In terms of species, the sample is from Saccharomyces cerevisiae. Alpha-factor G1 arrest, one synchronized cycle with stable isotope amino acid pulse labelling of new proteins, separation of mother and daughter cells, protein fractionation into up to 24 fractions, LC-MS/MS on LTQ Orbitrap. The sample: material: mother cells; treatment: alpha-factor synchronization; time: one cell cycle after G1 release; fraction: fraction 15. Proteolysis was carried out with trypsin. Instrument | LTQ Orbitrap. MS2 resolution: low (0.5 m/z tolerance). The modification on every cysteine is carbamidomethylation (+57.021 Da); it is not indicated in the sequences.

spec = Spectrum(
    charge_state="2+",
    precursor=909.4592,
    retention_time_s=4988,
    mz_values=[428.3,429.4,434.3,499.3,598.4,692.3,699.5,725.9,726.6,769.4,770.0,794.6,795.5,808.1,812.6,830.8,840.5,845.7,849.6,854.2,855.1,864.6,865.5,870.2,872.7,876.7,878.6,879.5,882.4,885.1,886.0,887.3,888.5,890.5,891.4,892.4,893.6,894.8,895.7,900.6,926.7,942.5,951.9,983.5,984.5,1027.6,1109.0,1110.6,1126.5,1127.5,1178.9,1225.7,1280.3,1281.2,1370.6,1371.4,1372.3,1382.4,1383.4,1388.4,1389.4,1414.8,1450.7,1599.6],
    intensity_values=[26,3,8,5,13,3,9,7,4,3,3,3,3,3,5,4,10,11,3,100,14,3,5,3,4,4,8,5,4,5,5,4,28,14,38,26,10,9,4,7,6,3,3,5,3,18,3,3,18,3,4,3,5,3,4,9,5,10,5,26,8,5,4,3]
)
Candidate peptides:
1. TTFENVVTNLTGHTQR: 99%
Monoisotopic mass: 1816.9068 Da
Intensity explained: 17%
Bond coverage: 8 of 15
Source protein: Clathrin adapter accessory protein LAA2 (LAA2, P32788)
Position in protein: 241-256
Species: Saccharomyces cerevisiae
Precursor neutral mass: 1816.904 Da
Residues the ladder does not order: T1-N5, G12-H13, T14-R16
Assigned peaks:
* 598.4 = y5
* 699.5 = y6
* 812.6 = y7
* 926.7 = y8
* 1027.6 = y9
* 1126.5 = y10
* 1225.7 = y11
* 692.3 = b6
* 1414.8 = b13
* 794.6 = y7-H2O
* 1450.7 = y13-H2O
* 864.6 = a8
* 900.6 = prec-H2O^2
* 1127.5 = y10 13C